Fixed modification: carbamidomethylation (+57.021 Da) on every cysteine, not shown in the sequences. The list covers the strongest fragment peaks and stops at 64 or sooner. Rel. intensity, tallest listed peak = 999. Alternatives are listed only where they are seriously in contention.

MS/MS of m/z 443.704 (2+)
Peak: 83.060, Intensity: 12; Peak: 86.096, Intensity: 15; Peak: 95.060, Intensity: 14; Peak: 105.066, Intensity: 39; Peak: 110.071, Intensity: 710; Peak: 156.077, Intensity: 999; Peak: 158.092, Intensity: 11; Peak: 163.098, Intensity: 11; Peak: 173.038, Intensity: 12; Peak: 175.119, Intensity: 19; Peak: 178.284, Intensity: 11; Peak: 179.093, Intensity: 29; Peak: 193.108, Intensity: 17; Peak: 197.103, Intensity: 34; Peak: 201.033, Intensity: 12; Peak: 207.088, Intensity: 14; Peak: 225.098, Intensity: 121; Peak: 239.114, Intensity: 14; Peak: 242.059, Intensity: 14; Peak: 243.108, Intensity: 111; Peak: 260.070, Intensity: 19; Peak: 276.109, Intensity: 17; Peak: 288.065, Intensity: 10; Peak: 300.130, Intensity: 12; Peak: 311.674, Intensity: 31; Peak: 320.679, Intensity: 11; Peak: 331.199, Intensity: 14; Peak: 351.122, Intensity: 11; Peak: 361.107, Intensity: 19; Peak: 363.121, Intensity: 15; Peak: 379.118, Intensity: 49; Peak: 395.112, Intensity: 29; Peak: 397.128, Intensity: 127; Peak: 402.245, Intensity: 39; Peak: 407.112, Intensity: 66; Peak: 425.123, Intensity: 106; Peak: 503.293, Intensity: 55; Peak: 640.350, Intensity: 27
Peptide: no peptide assigned

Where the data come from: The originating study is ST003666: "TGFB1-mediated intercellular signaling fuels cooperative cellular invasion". The sample under study is from Homo sapiens. The study asks how leader and follower cell subpopulations, isolated from a collectively invading cancer cell population by image-guided selection (SaGA), communicate during cooperative invasion. Conditioned media from the two subpopulations were compared by label-free proteomics to define differences in their secreted proteins. Experimental condition: material: conditioned medium; strain: follower subpopulation. Proteolytic enzyme: trypsin. Peptides were fragmented with HCD and the spectra were recorded on Thermo Orbitrap Fusion Lumos Tribrid.